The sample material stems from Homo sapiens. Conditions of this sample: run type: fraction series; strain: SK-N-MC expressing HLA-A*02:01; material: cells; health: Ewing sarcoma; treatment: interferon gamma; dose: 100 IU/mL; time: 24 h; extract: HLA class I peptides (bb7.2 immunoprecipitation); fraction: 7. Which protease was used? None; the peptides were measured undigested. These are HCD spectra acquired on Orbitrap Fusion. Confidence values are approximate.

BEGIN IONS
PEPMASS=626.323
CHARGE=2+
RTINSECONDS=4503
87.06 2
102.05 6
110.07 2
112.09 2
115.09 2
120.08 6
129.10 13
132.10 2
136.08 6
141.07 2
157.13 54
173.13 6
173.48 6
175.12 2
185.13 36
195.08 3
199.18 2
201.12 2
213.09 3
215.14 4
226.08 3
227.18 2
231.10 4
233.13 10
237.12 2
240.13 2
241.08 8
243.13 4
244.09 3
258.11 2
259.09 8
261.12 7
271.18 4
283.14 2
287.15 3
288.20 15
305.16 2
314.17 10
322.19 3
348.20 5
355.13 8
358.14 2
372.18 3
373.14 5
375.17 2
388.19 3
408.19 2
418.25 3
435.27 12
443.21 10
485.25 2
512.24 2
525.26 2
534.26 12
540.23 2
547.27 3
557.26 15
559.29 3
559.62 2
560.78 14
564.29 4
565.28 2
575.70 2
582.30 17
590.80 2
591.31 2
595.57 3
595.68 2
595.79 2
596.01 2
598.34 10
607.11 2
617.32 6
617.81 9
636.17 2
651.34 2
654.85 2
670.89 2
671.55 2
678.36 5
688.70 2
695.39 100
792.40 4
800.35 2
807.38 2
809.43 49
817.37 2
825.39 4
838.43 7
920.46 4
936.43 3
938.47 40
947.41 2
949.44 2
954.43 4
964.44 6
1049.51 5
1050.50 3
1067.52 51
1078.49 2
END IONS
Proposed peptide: ALEENPYFRL
Chance of being right: 99%
Matched intensity: 80% | Order not fixed by the main ion series: none
Matched peaks: 87.06 is immonium N, 102.05 is immonium E, 112.09 is immonium R-NH3, 120.08 is immonium F, 132.10 is y1, 136.08 is immonium Y, 157.13 is a2, 185.13 is b2, 215.14 is internal-LE-CO, 226.08 is internal-EN-H2O, 231.10 is internal-EE-CO, 233.13 is internal-PY-CO, 241.08 is internal-EE-H2O, 243.13 is internal-LE, 244.09 is internal-EN, 259.09 is internal-EE, 261.12 is internal-PY, 271.18 is y2-NH3, 288.20 is y2, 314.17 is b3, 348.20 is y5++, 355.13 is internal-EEN-H2O, 372.18 is internal-LEE, 373.14 is internal-EEN, 375.17 is internal-NPY, 408.19 is internal-PYF, 418.25 is y3-NH3, 435.27 is y3, 443.21 is b4, 525.26 is y8-H2O++, 534.26 is y8++, 540.23 is b5-NH3, 557.26 is b5, 560.78 is b9++, 564.29 is internal-PYFR, 590.80 is y9++, 591.31 is y9++ 13C, 598.34 is y4, 617.32 is precursor-H2O++, 617.81 is precursor-NH3++, 678.36 is y5-NH3, 695.39 is y5, 792.40 is y6-NH3, 800.35 is b7-NH3, 809.43 is y6, 817.37 is b7, 920.46 is y7-H2O, 938.47 is y7, 947.41 is b8-NH3, 964.44 is b8, 1049.51 is y8-H2O, 1050.50 is y8-NH3, 1067.52 is y8